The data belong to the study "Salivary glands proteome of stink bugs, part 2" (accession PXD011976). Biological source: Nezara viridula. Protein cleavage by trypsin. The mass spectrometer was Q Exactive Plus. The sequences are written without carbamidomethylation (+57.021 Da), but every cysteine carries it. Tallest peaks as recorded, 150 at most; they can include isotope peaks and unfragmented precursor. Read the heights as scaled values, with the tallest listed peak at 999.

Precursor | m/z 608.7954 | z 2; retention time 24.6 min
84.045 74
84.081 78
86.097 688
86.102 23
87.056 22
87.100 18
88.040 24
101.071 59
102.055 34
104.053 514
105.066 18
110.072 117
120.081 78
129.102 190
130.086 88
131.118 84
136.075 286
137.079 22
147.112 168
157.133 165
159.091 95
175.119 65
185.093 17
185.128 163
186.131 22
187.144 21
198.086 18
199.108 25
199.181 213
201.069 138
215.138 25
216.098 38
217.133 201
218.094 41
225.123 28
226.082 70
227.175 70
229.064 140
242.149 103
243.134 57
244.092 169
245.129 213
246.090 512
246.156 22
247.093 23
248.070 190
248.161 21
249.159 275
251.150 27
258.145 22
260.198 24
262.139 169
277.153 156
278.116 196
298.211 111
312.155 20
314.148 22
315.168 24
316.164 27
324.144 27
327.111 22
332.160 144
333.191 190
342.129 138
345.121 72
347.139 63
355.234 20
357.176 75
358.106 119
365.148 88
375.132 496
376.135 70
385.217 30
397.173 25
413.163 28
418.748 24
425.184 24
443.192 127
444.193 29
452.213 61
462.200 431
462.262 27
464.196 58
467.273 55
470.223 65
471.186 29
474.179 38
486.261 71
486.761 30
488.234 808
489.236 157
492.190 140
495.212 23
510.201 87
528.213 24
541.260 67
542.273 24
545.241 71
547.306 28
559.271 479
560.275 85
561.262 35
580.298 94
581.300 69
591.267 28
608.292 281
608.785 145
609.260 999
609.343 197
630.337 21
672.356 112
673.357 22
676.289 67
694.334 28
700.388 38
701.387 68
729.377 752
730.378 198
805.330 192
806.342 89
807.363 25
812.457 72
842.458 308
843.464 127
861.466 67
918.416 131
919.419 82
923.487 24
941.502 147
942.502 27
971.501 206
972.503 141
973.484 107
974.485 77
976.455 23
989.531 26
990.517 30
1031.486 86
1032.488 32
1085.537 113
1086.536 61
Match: MNELGIAPEDK (99%)
Modified residues: none | Chemical formula: C51H85N13O19S | Monoisotopic mass: 1215.5805 Da | Precursor error: -3.5 ppm | Explained intensity: 51% | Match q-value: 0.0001 | Species: Nezara viridula | Neutral mass: 1215.576 Da | Stretches of unproven order: P8-E9
Fragment assignments: immonium E-H2O 84.045, immonium K-NH3 84.081, immonium L/I 86.097, immonium N 87.056, immonium L/I isotope 87.100, immonium D 88.040, immonium E 102.055, immonium M 104.053, y1-H2O+ 129.102, y1-NH3+ 130.086, y1+ 147.112, internal IA-CO 157.133, internal IA 185.128, internal IA isotope 186.131, internal EL-CO 215.138, internal NE-CO 216.098, a2+ 218.094, internal EL-H2O 225.123, internal NE-H2O 226.082, b2-NH3+ 229.064, internal GIA 242.149, internal EL 243.134, internal NE 244.092, b2+ 246.090, b2+ isotope 247.093, y2+ 262.139, internal PED 342.129, a3+ 347.139, internal LGIA 355.234, internal NEL 357.176, b3-NH3+ 358.106, b3+ 375.132, b3+ isotope 376.135, internal APED 413.163, y4-H2O+ 470.223, b4-NH3+ 471.186, y4+ 488.234, y4+ isotope 489.236, b5-NH3+ 528.213, y5-H2O+ 541.260, b5+ 545.241, y5+ 559.271, y5+ isotope 560.275, y6+ 672.356, y6+ isotope 673.357, y7+ 729.377, y7+ isotope 730.378, y8+ 842.458, y8+ isotope 843.464, y9+ 971.501, y9+ isotope 972.503, y10+ 1085.537, y10+ isotope 1086.536